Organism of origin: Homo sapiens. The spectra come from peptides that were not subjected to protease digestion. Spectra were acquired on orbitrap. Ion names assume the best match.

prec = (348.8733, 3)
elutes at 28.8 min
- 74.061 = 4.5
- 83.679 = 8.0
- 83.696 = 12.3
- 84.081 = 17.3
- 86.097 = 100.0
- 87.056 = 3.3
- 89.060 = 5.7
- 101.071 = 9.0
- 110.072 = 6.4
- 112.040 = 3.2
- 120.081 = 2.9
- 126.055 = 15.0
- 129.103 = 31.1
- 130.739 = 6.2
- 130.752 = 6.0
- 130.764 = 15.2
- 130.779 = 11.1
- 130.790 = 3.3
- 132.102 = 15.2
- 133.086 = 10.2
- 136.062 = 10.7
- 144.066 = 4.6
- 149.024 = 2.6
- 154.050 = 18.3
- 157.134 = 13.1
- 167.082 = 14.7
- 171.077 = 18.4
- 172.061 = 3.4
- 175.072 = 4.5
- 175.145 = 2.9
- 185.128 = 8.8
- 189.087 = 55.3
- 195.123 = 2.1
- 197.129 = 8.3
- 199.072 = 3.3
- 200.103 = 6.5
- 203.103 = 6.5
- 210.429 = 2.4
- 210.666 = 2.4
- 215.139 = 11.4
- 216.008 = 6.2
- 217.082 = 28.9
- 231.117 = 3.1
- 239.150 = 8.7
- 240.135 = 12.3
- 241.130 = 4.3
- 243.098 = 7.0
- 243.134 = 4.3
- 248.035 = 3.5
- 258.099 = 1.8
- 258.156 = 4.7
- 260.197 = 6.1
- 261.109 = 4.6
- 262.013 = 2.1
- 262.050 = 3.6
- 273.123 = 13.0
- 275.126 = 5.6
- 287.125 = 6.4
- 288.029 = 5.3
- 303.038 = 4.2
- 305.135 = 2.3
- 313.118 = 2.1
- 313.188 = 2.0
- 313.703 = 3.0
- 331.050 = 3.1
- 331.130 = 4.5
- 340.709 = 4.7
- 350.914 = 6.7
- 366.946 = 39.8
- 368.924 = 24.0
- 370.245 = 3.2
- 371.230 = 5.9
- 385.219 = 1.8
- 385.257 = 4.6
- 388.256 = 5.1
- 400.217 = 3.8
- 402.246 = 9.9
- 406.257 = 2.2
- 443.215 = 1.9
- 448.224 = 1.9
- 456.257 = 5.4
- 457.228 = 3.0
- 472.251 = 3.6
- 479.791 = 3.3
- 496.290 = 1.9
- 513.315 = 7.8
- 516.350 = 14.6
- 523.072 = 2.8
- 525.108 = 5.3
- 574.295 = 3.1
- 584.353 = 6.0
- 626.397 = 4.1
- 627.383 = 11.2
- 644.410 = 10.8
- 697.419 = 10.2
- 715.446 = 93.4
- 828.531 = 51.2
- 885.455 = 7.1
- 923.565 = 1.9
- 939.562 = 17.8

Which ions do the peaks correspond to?
132.10 is y1 | 260.20 is y2 | 388.26 is y3 | 516.35 is y4 | 644.41 is y5 | 715.45 is y6 | 828.53 is y7 | 217.08 is b2 | 370.25 is y3-H2O | 371.23 is y3-NH3 | 627.38 is y5-NH3 | 406.26 is y7-NH3 2+ | 939.56 is y8-H2O | 199.07 is b2-H2O | 189.09 is a2 | 157.13 is int IA-CO | 185.13 is int IA | 200.10 is int AQ | 215.14 is int EI-CO | 243.13 is int EI | 313.19 is int IAQ | 385.22 is int QKQ | 385.26 is int KQK | 456.26 is int AQKQ | 513.32 is int QKQK | 84.08 is imm K-NH3 | 86.10 is imm L/I | 101.07 is imm Q

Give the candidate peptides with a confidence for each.
SEIAQKQKL (99%)

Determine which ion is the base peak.
For m/z 86.097, the assignment is imm L/I: the immonium ion of leucine or isoleucine.

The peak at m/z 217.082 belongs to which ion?
For m/z 217.082, the assignment is b2: the first 2 residues (SE), charge 1+.

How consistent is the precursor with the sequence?
Expected m/z 348.8731; deviation +0.5 ppm.

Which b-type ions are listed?
b2.